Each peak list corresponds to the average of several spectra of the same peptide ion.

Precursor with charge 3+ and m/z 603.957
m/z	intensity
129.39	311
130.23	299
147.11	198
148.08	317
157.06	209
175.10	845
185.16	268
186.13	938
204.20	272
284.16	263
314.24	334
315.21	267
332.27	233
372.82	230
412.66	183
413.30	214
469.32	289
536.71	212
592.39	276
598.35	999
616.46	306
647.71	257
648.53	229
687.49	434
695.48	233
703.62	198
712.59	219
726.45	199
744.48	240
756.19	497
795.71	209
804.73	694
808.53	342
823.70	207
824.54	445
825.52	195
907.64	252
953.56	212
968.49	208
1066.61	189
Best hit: W[+15.9949]PSEVELEHAFHQGK 0.99
Formula: C82H116N22O25; Calculated monoisotopic mass: 1808.8482 Da; Share of listed intensity explained: 54%; Order taken from the database: E4-E6
Interpreted peaks: 147.11 y1; 204.20 y2; 332.27 y3; 469.32 y4; 616.46 y5; 687.49 y6; 824.54 y7; 412.66 y7^2; 953.56 y8; 1066.61 y9; 712.59 y12^2; 756.19 y13^2; 804.73 y14^2; 744.48 b6; 372.82 b6^2; 314.24 y3-H2O; 703.62 y12-H2O^2; 726.45 b6-H2O; 968.49 b8-H2O; 823.70 b14-H2O^2; 175.10 a1; 536.71 y14^3 or b13^3; 825.52 y7 M+1

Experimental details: The sample analysed here came from Zea mays. Fragmentation | HCD. Fragment tolerance: 0.5 m/z.